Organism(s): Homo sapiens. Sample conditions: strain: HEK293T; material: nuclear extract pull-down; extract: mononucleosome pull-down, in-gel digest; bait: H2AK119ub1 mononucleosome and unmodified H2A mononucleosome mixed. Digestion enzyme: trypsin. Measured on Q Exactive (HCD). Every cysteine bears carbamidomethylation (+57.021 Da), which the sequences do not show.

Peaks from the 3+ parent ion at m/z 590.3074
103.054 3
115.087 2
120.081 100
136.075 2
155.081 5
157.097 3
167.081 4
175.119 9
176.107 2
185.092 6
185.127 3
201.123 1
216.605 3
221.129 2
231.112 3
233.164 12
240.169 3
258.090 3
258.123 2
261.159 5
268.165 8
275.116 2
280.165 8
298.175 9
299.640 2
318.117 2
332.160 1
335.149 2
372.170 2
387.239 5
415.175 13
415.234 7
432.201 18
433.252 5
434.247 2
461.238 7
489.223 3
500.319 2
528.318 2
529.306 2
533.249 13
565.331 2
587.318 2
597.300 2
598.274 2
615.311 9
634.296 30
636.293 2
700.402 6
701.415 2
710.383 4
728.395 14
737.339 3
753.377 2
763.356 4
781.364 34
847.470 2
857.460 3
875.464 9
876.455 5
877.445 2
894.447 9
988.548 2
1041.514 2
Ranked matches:
#1 PSLYPGLFLFTTPCR: 0.99
Mods: only the fixed ones | Chemical formula: C84H125N19O21S | Theoretical neutral mass: 1767.9018 Da | Precursor mass error: -0.8 ppm | Share of listed intensity explained: 85% | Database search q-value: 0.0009 | Organism: Homo sapiens | Residues the ladder does not order: P1-S2, P5-G6
Peak annotations:
m/z 175.12: y1
m/z 335.15: y2
m/z 432.20: y3
m/z 216.61: y3²⁺
m/z 533.25: y4
m/z 634.30: y5
m/z 781.36: y6
m/z 894.45: y7
m/z 1041.51: y8
m/z 185.09: b2
m/z 298.18: b3
m/z 461.24: b4
m/z 615.31: b6
m/z 728.40: b7
m/z 875.46: b8
m/z 988.55: b9
m/z 415.18: y3-NH3
m/z 258.12: y4-H2O²⁺
m/z 763.36: y6-H2O
m/z 167.08: b2-H2O
m/z 280.17: b3-H2O
m/z 597.30: b6-H2O
m/z 710.38: b7-H2O
m/z 857.46: b8-H2O
m/z 157.10: a2
m/z 587.32: a6
m/z 700.40: a7
m/z 847.47: a8
m/z 155.08: internal-PG
m/z 201.12: internal-SL
m/z 233.16: internal-LF-CO
m/z 258.09: internal-PC
m/z 261.16: internal-LF
m/z 268.17: internal-PGL
m/z 415.23: internal-PGLF
m/z 528.32: internal-PGLFL
m/z 120.08: immonium F
m/z 136.08: immonium Y